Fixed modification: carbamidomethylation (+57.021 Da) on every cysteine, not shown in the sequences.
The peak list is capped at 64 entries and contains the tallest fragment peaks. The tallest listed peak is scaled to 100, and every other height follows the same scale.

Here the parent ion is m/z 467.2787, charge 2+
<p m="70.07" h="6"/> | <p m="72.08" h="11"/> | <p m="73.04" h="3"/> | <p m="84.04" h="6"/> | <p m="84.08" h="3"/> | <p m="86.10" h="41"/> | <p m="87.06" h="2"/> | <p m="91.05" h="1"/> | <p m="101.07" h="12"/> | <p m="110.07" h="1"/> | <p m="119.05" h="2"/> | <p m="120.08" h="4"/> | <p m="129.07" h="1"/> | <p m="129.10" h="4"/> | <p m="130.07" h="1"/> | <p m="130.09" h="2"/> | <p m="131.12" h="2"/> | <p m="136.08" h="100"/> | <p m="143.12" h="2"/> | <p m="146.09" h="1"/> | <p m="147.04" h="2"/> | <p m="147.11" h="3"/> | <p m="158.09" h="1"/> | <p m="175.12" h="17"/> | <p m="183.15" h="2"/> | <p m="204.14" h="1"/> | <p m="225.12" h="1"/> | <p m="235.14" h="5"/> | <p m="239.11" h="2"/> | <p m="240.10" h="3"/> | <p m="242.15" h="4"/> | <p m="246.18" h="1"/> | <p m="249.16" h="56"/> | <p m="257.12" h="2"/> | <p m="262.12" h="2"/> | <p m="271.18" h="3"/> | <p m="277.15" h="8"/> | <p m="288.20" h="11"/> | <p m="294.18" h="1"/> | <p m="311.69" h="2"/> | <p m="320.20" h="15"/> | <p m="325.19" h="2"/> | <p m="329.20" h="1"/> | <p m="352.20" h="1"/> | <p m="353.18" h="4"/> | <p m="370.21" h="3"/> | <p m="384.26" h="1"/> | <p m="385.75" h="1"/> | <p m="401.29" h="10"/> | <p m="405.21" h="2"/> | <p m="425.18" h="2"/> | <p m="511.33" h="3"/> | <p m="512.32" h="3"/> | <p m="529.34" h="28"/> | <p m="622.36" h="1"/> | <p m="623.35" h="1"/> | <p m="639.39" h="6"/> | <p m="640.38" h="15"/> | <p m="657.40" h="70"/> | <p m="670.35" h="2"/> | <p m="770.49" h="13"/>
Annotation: 175.12 y1, 288.20 y2, 401.29 y3, 529.34 y4, 657.40 y5, 329.20 y5(2+), 770.49 y6, 385.75 y6(2+), 277.15 b2, 405.21 b3, 158.09 y1-NH3, 271.18 y2-NH3, 384.26 y3-NH3, 511.33 y4-H2O, 512.32 y4-NH3, 640.38 y5-NH3, 249.16 a2, 242.15 internal-LQ, 257.12 internal-QQ, 370.21 internal-LQQ, 84.04 imm. Q-NH3, 86.10 imm. L/I, 101.07 imm. Q, 136.08 imm. Y
Sequences that fit: {"YLQQILR": "confident, 99%"}
Modifications: none; Chemical formula: C43H72N12O11; Intensity explained: 80%; Bond coverage: 6 of 6; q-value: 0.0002

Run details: Organism of origin: Segatella baroniae B14. Recorded for this sample: strain: B14; material: cells; medium: M2-B. The protease used was trypsin. The spectra come from Q Exactive HF, and fragmentation was by HCD.